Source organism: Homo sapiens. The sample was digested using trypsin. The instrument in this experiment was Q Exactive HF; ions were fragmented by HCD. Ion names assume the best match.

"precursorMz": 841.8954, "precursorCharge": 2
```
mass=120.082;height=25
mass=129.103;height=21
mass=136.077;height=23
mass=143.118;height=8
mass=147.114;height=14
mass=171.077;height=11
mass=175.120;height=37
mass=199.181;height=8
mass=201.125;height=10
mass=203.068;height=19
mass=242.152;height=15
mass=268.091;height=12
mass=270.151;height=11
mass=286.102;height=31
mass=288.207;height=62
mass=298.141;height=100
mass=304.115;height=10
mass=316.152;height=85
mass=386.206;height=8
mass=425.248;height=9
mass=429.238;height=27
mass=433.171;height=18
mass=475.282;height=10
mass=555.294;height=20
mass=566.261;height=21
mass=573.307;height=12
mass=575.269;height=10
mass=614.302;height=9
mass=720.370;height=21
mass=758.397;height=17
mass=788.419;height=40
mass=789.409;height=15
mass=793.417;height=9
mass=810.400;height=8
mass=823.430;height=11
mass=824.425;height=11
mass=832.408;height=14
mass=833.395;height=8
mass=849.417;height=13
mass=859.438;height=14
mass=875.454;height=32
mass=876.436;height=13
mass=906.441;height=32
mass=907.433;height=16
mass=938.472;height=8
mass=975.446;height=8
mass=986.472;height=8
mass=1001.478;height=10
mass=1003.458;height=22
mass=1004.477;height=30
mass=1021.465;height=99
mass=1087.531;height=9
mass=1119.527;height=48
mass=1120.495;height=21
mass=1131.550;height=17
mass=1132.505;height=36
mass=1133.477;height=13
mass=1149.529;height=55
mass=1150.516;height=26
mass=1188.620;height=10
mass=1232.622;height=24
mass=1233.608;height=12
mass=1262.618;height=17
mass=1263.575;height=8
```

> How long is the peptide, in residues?
16 residues.

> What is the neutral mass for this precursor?
M = (m/z − 1.00728) × 2 = 1681.776 Da.

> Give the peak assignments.
y1 +K 147.114
y5 475.282
y8 +PSE 788.419
y9 +S 875.454
y10 +E 1004.477
y11 +D 1119.527
y12 +L 1232.622
b2 +DS 203.068
b3 +T 304.115
y1-H2O 129.103
y8-NH3++ 386.206
y10-H2O 986.472
b3-H2O 286.102
b4-H2O 433.171
prec-NH3++ 833.395
internal AGL 242.152
imm(F) 120.082

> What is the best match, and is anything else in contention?
1. DSTFLDESPSESAGLK, confident, 99%

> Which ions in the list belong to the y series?
y1, y5, y8, y9, y10, y11 and y12.

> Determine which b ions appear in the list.
b2 and b3.

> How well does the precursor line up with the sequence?
The theoretical m/z is 841.8914, which gives an error of +4.7 ppm.